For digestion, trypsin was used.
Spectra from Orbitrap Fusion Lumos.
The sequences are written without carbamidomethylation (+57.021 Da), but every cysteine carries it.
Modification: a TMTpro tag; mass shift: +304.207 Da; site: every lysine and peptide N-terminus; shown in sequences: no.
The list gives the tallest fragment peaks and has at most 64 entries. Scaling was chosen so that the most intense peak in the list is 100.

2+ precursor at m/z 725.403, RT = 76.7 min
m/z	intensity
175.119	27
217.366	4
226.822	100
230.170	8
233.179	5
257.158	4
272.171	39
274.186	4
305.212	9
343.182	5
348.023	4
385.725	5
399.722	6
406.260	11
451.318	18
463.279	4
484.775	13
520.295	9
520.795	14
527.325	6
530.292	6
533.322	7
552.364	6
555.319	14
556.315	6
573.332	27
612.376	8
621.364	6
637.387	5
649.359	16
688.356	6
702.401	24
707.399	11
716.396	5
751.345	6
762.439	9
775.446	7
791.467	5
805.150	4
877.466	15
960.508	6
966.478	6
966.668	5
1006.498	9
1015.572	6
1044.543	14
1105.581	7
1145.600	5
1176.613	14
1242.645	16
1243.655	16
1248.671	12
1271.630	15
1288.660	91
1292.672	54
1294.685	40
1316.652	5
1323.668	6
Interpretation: TGWLDT[Formyl]VAVR
How sure: 85%
Next best: none in contention
Formula: C59[13C]7H105N15[15N]2O19; Calculated monoisotopic mass: 1448.7948 Da; Explained intensity: 25%; Cleavages seen: 9 of 9; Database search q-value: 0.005; Observed mass: 1448.791 Da; Residues whose order the peaks leave open: none
Assignments:
175.119,y1
573.332,y5
649.359,b3
877.466,b5
1044.543,y9
555.319,y5-H2O
1176.613,b8
406.260,b1
305.212,cleaved tag
1006.498,b6
762.439,b4
1105.581,b7
621.364,a3
688.356,y6
716.396,prec-H2O 2+
463.279,b2
257.158,y2-NH3
274.186,y2